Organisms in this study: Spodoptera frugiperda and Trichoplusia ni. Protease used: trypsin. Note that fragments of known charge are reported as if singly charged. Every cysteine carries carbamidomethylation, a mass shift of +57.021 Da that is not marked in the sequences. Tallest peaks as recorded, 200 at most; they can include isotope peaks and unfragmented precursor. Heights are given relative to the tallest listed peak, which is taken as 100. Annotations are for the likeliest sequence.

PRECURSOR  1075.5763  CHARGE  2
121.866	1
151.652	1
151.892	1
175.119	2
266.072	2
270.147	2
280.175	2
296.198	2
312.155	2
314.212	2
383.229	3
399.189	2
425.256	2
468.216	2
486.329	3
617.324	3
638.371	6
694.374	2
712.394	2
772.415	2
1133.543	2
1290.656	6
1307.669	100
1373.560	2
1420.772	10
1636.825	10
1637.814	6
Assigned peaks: 175.119 y1+ +R | 425.256 y3+ +HI | 638.371 y5+ +NV | 1307.669 y11+ | 1636.825 y14+ +SEI | 314.212 b3+ +LLS | 1290.656 y11-NH3+ | 296.198 b3-H2O+ | 383.229 b4-H2O+ | 712.394 b7-H2O+
Potential peptides:
- LLSSLSEIPELQSDNVHIR 0.90
PTMs: none | Theoretical neutral mass: 2149.1379 Da | Error: +0.1 ppm | Explained intensity: 75% | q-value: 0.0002 | Organism: Trichoplusia ni | Order taken from the database: L1-S3, S4-L5, S6-I8, P9-D14, N15-V16, H17-I18